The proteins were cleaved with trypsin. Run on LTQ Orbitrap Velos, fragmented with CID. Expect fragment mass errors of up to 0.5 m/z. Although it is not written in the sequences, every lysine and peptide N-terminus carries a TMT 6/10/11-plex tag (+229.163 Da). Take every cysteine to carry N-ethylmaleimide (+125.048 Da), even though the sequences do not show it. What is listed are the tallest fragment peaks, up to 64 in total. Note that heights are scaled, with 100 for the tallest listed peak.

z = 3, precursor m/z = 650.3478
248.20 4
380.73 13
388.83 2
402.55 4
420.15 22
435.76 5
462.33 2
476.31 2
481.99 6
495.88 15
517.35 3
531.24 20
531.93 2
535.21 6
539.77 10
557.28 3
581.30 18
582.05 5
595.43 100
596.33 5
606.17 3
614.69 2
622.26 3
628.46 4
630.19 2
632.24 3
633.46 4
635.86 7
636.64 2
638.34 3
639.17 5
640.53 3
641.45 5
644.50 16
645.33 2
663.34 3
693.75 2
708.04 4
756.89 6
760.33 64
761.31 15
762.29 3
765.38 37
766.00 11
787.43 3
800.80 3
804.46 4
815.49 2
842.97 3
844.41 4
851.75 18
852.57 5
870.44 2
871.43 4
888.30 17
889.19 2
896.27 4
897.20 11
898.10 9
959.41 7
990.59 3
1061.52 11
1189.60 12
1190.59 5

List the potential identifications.
RLASFWAQPQDASSR [99%]

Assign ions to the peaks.
595.43 is b8^2+ | 760.33 is y7 | 765.38 is b11^2+ | 420.15 is y4 | 531.24 is b7^2+ | 888.30 is y8 | 761.31 is y7 isotope | 495.88 is b6^2+ | 380.73 is y7^2+ | 1189.60 is b8 | 1061.52 is b7 | 959.41 is y9 | 535.21 is y5 | 1190.59 is b8 isotope | 844.41 is b13^2+ | 804.46 is b5 | 787.43 is b5-NH3 | 663.34 is y6 | 990.59 is b6 | 889.19 is y8 isotope

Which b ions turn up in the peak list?
b5, b6, b7, b8, b11 and b13.

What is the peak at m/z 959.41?
You are looking at y9 at m/z 959.41, which corresponds to the last 9 residues (AQPQDASSR), charge 1+.

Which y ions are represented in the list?
y4, y5, y6, y7, y8 and y9.